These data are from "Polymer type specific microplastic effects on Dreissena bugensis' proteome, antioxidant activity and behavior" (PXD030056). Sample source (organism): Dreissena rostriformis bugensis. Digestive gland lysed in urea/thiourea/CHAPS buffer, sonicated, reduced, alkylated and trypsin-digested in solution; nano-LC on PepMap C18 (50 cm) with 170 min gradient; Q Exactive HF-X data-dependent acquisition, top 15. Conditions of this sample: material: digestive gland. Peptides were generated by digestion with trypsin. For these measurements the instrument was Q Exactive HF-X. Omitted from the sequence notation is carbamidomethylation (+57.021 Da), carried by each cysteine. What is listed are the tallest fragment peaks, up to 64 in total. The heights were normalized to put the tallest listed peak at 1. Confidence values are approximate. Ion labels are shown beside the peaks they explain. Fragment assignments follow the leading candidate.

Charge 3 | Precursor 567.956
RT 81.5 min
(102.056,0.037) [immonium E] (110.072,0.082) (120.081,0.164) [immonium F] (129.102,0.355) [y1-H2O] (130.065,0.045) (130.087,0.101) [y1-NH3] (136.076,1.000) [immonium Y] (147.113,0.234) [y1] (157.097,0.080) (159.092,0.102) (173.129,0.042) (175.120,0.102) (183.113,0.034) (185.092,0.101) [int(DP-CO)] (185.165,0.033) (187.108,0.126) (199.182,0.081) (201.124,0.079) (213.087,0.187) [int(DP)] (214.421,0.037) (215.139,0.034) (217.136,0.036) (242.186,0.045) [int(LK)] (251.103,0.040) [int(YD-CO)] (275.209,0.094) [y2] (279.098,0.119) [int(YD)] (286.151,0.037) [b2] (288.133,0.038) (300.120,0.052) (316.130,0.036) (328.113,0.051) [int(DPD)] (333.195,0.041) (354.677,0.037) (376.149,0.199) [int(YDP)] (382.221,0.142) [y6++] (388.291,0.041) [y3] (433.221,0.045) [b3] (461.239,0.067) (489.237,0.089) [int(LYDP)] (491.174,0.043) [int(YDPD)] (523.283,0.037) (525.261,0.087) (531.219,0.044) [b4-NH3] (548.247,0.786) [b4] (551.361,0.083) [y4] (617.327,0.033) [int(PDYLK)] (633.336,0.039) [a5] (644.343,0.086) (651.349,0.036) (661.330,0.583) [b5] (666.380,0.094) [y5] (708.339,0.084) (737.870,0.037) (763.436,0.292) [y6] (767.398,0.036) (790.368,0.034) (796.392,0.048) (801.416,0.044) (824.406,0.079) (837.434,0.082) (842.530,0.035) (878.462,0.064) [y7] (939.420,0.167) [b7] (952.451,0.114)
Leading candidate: REFDLYDPDYLKK
Certainty: 0.99
Modifications: none; Theoretical neutral mass: 1700.8410 Da; Backbone bonds with an ion: 11 of 12; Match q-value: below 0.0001; Protein match: RIB43A-like with coiled-coils protein 2 (DPMN_121752, A0A9D4JTF4); Precursor neutral mass: 1700.846 Da